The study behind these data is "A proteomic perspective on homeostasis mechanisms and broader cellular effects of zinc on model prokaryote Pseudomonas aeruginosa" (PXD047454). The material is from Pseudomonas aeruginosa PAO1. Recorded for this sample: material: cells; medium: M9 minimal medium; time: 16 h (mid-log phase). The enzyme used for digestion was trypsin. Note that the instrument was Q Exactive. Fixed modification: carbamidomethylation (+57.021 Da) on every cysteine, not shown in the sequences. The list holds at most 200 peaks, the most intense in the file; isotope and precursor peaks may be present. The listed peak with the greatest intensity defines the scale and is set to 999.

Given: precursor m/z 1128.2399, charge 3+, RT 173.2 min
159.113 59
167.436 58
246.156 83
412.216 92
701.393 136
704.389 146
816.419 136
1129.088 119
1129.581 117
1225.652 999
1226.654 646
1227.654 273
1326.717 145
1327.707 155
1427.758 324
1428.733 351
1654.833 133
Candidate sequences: {"SVPSIHAGPPSTPGEWQNLTTPAQLDAALAEAR": "60%"}
Measured neutral mass: 3381.698 Da
Annotated peaks:
ion	m/z
y2	246.156
y7	701.393
y8	816.419
y12	1225.652
y14	1427.758
a2	159.113
y12 isotope	1226.654
y12 2nd isotope	1227.654